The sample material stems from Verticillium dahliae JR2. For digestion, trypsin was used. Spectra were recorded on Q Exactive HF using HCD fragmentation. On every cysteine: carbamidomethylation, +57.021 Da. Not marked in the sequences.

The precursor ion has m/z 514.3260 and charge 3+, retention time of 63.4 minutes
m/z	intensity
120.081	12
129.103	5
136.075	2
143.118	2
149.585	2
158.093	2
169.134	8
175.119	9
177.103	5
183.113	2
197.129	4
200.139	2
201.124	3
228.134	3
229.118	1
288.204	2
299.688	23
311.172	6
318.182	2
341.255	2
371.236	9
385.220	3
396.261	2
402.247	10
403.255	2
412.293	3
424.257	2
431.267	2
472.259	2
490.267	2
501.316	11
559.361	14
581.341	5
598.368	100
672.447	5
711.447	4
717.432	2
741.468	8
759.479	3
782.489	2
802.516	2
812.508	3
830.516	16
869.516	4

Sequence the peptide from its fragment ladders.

Taking the precursor at m/z 514.3260 with its charge of 3+, we get a neutral mass of 1539.956 Da.

y-ion series, C-terminus onward, starting at 19.018 (water plus a proton):
y1 175.119: +156.101 = R
y2 288.204: +113.085 = L/I
y3 402.247: +114.043 = N
y4 501.316: +99.069 = V
y5 598.368: +97.052 = P
y6 711.447: +113.079 = L/I
y7 782.489: +71.042 = A
y8 869.516: +87.027 = S
Mass difference, last y ion to MH+: 671.45 = an unread stretch

b series, read from the N-terminus, starting from a proton (1.007):
b ion 341.255: +340.248 = an unread stretch
b ion 412.293: +71.038 = A
b ion 559.361: +147.068 = F
b ion 672.447: +113.086 = L/I
b ion 759.479: +87.032 = S
b ion 830.516: +71.037 = A

Putting the steps together: {340.248}AFLSALPVNLR. This is not a full sequence. Each L may be isoleucine.

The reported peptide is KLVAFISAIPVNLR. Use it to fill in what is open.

The gap of 340.248 is KLV, calculated 340.247.
Its calculated mass is 1539.950 Da, and the precursor gives 1539.956.

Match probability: 0.99
Fragment ions: 120.081 [imm. F], 158.093 [y1-NH3], 169.134 [int(PV-CO)], 175.119 [y1], 183.113 [int(IS-H2O)], 197.129 [int(PV)], 200.139 [int(NL-CO)], 201.124 [int(IS)], 228.134 [int(NL)], 288.204 [y2], 299.688 [y5 2+], 311.172 [int(PVN)], 318.182 [int(VAF)], 341.255 [b3], 371.236 [b7-H2O 2+], 385.220 [y3-NH3], 402.247 [y3], 412.293 [b4], 424.257 [int(IPVN)], 431.267 [int(LVAF)], 501.316 [y4], 559.361 [b5], 581.341 [y5-NH3], 598.368 [y5], 672.447 [b6], 711.447 [y6], 741.468 [b7-H2O], 759.479 [b7], 782.489 [y7], 802.516 [a8], 812.508 [b8-H2O], 830.516 [b8], 869.516 [y8]